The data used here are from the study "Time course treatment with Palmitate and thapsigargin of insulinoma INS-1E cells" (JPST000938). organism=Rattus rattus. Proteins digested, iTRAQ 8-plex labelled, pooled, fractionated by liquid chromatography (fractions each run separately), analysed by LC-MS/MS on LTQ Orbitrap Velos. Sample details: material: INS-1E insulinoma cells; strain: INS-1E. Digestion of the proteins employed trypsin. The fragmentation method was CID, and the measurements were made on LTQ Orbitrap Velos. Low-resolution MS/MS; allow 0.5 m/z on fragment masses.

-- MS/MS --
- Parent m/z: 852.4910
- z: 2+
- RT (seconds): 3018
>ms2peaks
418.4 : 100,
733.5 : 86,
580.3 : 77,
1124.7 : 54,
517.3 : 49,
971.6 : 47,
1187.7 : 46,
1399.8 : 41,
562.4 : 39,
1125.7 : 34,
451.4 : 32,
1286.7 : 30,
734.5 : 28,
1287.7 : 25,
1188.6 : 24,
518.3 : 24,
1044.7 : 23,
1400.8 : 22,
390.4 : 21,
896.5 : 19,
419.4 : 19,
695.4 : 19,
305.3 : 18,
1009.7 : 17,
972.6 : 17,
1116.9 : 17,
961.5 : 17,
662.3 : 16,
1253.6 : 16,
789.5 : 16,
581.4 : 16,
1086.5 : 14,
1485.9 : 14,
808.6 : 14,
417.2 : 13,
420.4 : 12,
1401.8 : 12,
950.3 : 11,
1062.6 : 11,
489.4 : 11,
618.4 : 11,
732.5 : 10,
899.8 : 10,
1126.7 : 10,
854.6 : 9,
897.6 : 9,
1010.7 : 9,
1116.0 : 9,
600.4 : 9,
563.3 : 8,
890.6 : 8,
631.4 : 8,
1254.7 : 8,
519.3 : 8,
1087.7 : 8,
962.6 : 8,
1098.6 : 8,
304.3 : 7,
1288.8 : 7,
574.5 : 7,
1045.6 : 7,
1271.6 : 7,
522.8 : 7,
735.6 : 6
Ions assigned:
* 451.4 = y1
* 580.3 = y2
* 695.4 = y3
* 808.6 = y4
* 971.6 = y5
* 1086.5 = y6
* 1187.7 = y7
* 1286.7 = y8
* 418.4 = b1
* 517.3 = b2
* 618.4 = b3
* 733.5 = b4
* 896.5 = b5
* 1009.7 = b6
* 1124.7 = b7
* 1253.6 = b8
* 562.4 = y2-H2O
* 600.4 = b3-H2O
* 390.4 = a1
* 489.4 = a2
* 419.4 = b1 13C
* 581.4 = y2 13C
* 734.5 = b4 13C
* 897.6 = b5 13C
* 972.6 = y5 13C
* 1010.7 = b6 13C
* 1087.7 = y6 13C
* 1125.7 = b7 13C
* 1188.6 = y7 13C
* 1254.7 = b8 13C
* 1287.7 = y8 13C
Rank 1: (itraq8)-LVTDYLDEK(itraq8) [0.90]
Formula: C63[13C]14H126N16[15N]2O24; Monoisotopic mass: 1702.9603 Da; Precursor mass error: +4.2 ppm; Cleavages seen: 8 of 8; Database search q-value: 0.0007; Observed mass: 1702.967 Da